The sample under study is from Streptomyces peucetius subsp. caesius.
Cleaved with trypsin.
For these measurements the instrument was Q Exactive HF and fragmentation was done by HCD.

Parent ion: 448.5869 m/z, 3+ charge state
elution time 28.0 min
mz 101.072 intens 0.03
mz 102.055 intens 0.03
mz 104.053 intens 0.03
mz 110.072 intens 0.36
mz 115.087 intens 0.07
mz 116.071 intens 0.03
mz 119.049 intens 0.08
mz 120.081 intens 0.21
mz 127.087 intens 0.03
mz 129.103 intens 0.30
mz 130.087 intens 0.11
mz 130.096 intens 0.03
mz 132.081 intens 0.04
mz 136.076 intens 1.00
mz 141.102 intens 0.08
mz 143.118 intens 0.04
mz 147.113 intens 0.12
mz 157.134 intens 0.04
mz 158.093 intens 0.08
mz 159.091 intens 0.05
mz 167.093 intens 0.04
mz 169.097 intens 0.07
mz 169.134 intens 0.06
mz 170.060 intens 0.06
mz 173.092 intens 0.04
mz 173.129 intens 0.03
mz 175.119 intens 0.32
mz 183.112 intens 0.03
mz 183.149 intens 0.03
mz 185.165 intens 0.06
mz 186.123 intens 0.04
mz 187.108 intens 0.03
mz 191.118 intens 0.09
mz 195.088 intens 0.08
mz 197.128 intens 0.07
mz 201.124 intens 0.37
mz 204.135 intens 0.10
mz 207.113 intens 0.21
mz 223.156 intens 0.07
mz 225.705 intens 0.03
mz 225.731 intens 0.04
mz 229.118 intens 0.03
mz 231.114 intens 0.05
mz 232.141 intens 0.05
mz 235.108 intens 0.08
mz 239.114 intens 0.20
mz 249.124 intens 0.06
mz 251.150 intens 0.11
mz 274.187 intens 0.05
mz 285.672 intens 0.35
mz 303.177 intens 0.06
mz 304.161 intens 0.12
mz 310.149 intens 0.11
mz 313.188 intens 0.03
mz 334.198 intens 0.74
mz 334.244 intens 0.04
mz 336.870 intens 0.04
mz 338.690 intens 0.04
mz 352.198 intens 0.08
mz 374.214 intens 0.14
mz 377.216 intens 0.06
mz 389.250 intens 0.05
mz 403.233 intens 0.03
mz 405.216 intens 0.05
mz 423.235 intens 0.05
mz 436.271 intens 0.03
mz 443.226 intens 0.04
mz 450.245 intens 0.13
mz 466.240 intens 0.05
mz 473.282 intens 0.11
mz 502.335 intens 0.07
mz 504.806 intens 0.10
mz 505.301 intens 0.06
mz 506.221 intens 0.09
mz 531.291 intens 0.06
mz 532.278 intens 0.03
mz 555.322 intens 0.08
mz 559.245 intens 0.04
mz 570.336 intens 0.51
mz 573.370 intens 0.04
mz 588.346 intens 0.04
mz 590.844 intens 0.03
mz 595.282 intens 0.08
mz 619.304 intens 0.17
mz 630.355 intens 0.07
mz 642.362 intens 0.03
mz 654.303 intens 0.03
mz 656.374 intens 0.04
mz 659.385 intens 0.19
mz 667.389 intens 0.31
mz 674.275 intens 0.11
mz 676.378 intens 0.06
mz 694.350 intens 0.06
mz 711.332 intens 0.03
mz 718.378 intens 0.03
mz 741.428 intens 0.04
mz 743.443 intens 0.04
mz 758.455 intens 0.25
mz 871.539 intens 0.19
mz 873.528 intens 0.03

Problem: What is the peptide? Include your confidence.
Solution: {"YATHLVALRDGK": "99%"}

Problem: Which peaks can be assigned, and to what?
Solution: H immonium at 110.07 | y1-18 at 129.10 | y1-17 at 130.09 | Y immonium at 136.08 | y1 at 147.11 | y2-18 at 186.12 | y2-17 at 187.11 | y2 at 204.14 | a2 at 207.11 | b2 at 235.11 | y5-18^2+ at 285.67 | internal ATH at 310.15 | y9^3+ at 336.87 | internal THL at 352.20 | internal ATHL at 423.24 | y8^2+ at 436.27 | y9^2+ at 504.81 | y10^2+ at 555.32 | y5-18 at 570.34 | y5 at 588.35 | y11^2+ at 590.84 | y6-17 at 642.36 | y6 at 659.39 | y7-17 at 741.43 | y7 at 758.46 | y8 at 871.54